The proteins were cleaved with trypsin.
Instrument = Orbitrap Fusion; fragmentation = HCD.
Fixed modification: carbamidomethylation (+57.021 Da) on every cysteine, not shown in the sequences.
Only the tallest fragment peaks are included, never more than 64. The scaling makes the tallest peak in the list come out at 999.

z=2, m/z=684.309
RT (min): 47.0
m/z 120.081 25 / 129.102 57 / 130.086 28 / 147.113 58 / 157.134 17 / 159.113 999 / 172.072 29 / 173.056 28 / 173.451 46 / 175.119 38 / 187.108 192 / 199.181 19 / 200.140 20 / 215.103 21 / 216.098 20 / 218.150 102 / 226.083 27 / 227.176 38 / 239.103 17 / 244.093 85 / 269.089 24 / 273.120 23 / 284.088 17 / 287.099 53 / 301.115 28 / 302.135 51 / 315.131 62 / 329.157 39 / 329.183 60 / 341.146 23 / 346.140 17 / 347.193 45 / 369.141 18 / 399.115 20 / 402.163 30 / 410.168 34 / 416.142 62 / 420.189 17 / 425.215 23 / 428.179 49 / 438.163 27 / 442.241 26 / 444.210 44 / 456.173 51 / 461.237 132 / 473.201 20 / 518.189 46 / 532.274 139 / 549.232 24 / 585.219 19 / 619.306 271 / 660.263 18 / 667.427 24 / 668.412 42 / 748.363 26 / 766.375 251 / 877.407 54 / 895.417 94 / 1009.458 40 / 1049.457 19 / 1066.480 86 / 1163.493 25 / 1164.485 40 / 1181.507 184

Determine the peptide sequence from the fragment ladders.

The precursor m/z of 684.309 at charge 2+ translates to a neutral mass of 1366.603 Da.

Starting from water plus a proton (19.018), the y series reads from the C-terminus:
y1 147.113: +128.095 = K
y2 218.150: +71.037 = A
y3 347.193: +129.043 = E
y4 461.237: +114.044 = N
y5 532.274: +71.037 = A
y6 619.306: +87.032 = S
y7 766.375: +147.069 = F
y8 895.417: +129.042 = E
y9 1009.458: +114.041 = N
y10 1066.480: +57.022 = G
y11 1181.507: +115.027 = D
From the final y ion to the whole peptide (MH+): 186.10 = possibly S + V (order not shown)

b ions, from the N-terminus, starting at a proton (1.007):
b2 187.108: +186.101 = possibly S + V (order not shown)
b3 302.135: +115.027 = D
b5 473.201: +171.066 = possibly G + N (order not shown)

What the steps support is <gap 186.101>DGNEFSANEAK; they leave the rest open.

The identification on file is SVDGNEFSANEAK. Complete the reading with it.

186.101 Da is SV, whose residues add up to 186.100.
Peptide mass: 1366.600 Da (calculated).

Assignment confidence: very strong, 99%
Ions assigned:
m/z 159.113: a2
m/z 619.306: y6
m/z 766.375: y7
m/z 187.108: b2
m/z 1181.507: y11
m/z 532.274: y5
m/z 461.237: y4
m/z 218.150: y2
m/z 895.417: y8
m/z 1066.480: y10
m/z 244.093: internal NE
m/z 315.131: internal ANE
m/z 416.142: internal DGNE
m/z 329.183: y3-H2O
m/z 147.113: y1
m/z 129.102: y1-H2O
m/z 877.407: y8-H2O
m/z 287.099: internal DGN
m/z 302.135: b3
m/z 456.173: b5-NH3
m/z 347.193: y3
m/z 444.210: y4-NH3
m/z 1164.485: y11-NH3
m/z 1009.458: y9
m/z 402.163: internal SANE
m/z 172.072: internal GN
m/z 173.056: internal DG
m/z 301.115: internal GNE
m/z 130.086: y1-NH3
m/z 226.083: internal NE-H2O
m/z 748.363: y7-H2O
m/z 1163.493: y11-H2O
m/z 120.081: immonium F
m/z 273.120: internal SAN
m/z 341.146: b4-H2O
m/z 215.103: internal VD
m/z 216.098: internal NE-CO
m/z 200.140: y2-H2O
m/z 473.201: b5
m/z 1049.457: y10-NH3
m/z 585.219: b6-NH3
m/z 420.189: internal FSAN